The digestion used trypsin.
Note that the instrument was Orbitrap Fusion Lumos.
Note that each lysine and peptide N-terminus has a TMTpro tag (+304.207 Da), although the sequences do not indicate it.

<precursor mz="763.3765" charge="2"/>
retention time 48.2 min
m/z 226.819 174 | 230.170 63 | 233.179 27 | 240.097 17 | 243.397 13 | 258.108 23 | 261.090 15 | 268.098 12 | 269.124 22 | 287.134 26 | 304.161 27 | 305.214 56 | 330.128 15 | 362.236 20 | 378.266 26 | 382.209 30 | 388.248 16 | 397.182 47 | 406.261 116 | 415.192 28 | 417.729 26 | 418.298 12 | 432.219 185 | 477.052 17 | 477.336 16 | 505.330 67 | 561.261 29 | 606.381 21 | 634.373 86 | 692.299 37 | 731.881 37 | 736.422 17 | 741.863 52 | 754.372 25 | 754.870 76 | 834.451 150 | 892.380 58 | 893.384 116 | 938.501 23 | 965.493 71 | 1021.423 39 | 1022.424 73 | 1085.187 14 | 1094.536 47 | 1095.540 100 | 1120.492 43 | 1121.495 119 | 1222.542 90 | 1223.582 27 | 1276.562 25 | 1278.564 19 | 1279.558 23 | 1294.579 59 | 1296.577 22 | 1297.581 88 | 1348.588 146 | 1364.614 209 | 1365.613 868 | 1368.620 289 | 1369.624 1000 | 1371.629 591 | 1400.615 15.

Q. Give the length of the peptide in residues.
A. It has 10 residues.

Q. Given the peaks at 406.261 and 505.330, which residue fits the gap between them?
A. It works out to 99.069, which fits valine (V) (residue mass 99.068).

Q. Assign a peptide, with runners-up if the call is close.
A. TVEEAMEQER (near certain)

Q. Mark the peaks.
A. 287.134 is y2-NH3, 304.161 is y2, 305.214 is intact tag, 330.128 is int EEA, 378.266 is a1, 406.261 is b1, 415.192 is y3-NH3, 432.219 is y3, 477.336 is a2, 505.330 is b2, 561.261 is y4, 606.381 is a3, 634.373 is b3, 692.299 is y5, 754.372 is precursor-H2O 2+, 754.870 is precursor-NH3 2+, 834.451 is b5, 892.380 is y7, 965.493 is b6, 1021.423 is y8, 1094.536 is b7, 1120.492 is y9

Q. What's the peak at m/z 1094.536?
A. That peak, m/z 1094.536, is b7: the first 7 residues (TVEEAME), charge 1+.

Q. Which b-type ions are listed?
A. b1, b2, b3, b5, b6 and b7.

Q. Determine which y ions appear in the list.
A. y2, y3, y4, y5, y7, y8 and y9.

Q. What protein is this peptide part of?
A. Valine--tRNA ligase (valS, Q6MQK8), residues 628 to 637.